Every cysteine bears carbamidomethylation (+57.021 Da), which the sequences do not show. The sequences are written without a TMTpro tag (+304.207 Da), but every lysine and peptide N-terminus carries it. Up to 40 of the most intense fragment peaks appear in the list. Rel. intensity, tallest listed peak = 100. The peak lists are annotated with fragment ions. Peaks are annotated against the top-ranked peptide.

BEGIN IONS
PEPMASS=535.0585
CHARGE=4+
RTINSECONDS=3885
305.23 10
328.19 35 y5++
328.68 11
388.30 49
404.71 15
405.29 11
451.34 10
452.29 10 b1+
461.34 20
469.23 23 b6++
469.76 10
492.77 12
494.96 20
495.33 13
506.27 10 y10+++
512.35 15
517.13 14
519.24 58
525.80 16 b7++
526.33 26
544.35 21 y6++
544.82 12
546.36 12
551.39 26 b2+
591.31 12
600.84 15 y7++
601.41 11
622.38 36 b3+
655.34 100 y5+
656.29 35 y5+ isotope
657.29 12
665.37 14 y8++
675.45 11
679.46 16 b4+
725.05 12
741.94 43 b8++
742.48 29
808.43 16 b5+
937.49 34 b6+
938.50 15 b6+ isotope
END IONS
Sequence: FVAGEEIKPVHM[Oxidation]R
Assignment confidence: 99%
Elemental formula: C84[13C]14H159N21[15N]4O25S; Monoisotopic mass: 2136.2011 Da; Matched intensity: 53%; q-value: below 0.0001; From protein: Radical SAM domain protein (KY5_6968c, A0A291QKE9); Protein positions: 45-57; Measured neutral mass: 2136.205 Da; Order taken from the database: P9-R13

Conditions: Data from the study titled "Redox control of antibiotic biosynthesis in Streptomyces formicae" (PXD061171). Material from Streptomyces formicae was analysed. Sample conditions: material: whole-cell biomass; medium: SFM agar; time: 5 days growth. Digestion was done with trypsin. Measured on Orbitrap Eclipse (CID). Fragments were measured at unit resolution, so match them within 0.5 m/z.